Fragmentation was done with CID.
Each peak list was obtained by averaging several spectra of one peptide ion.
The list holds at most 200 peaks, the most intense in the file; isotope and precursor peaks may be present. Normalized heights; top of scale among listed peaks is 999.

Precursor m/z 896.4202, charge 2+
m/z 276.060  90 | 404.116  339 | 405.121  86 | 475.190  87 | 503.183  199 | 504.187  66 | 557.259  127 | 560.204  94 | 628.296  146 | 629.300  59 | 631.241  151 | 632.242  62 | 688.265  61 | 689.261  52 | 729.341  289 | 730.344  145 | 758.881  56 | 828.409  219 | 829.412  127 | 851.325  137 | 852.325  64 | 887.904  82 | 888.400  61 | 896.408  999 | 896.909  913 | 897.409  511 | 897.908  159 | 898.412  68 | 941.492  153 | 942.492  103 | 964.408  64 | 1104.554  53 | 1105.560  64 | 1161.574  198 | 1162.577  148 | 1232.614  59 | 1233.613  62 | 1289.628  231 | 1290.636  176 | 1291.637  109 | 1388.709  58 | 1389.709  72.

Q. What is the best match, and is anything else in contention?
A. DC[Carbamidomethyl]QVGAGYIVTAGSEHK
Confidence in the match: 99%

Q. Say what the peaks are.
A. b2 (276.060); b3 (404.116); b3 iso1 (405.121); a4 (475.190); b4 (503.183); b4 iso1 (504.187); y5 (557.259); b5 (560.204); y6 (628.296); y6 iso1 (629.300); b6 (631.241); b6 iso1 (632.242); b7 (688.265); b7 iso1 (689.261); y7 (729.341); y7 iso1 (730.344); y15++ (758.881); y8 (828.409); y8 iso1 (829.412); b8 (851.325); b8 iso1 (852.325); parent-NH3++ (887.904); parent-NH3++ iso1 (888.400); parent++ (896.408); parent++ iso1 (896.909); parent++ iso2 (897.409); parent++ iso3 (897.908); y9 (941.492); y9 iso1 (942.492); b9 (964.408); y10 (1104.554); y10 iso1 (1105.560); y11 (1161.574); y11 iso1 (1162.577); y12 (1232.614); y12 iso1 (1233.613); y13 (1289.628); y13 iso1 (1290.636); y13 iso2 (1291.637); y14 (1388.709); y14 iso1 (1389.709)

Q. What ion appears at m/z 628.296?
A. The peak at m/z 628.296 is y6: the last 6 residues (AGSEHK), charge 1+.

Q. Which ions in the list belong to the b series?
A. b2, b3, b4, b5, b6, b7, b8 and b9.

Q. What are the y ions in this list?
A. y5, y6, y7, y8, y9, y10, y11, y12, y13, y14 and y15.